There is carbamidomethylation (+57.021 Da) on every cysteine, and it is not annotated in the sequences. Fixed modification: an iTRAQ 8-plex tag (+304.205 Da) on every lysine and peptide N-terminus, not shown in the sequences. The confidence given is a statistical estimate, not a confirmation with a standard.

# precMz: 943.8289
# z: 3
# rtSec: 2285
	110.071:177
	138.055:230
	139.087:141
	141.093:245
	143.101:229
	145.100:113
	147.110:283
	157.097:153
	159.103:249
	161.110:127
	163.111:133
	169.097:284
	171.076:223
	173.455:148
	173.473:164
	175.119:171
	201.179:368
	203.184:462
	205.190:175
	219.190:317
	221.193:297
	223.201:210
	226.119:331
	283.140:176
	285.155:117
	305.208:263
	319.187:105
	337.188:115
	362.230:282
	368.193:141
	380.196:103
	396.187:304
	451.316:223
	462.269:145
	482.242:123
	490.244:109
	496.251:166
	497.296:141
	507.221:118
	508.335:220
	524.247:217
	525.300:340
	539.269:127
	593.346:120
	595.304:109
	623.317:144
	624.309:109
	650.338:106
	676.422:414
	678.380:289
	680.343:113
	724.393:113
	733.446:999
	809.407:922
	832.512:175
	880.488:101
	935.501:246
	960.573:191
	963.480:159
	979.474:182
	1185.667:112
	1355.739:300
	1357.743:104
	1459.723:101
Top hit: GYP(+15.99)GNP(+15.99)GPAGAAGAP(+15.99)GPQGAVGPAGK [0.35]
Fragment matches: 226.119 -> int. GPA; 283.140 -> int. GPQ; 285.155 -> int. GAVG; 305.208 -> tag ion; 362.230 -> b1+; 368.193 -> int. PAGAA; 396.187 -> int. P(+15.99)GPQ; 451.316 -> y1+; 497.296 -> a2+; 508.335 -> y2+; 524.247 -> int. P(+15.99)GPQGA; 525.300 -> b2+; 593.346 -> y10++; 676.422 -> y4+; 678.380 -> y12++; 733.446 -> y5+; 809.407 -> b5+; 832.512 -> y6+; 960.573 -> y8+; 979.474 -> b7+; 1185.667 -> y10+; 1355.739 -> y12+

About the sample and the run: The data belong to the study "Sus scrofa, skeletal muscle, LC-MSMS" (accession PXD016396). The biological material was derived from Sus scrofa domesticus. Sample conditions: run type: fraction series; strain: Duroc x Landrace x Large White crossbred; material: longissimus dorsi skeletal muscle; multiplexed diets: control (1.31% lysine), lysine deficiency (0.83% lysine), lysine rescue, pooled reference; fraction: 14. The peptides come from proteins digested with trypsin. The instrument in this experiment was Orbitrap Fusion; ions were fragmented by HCD.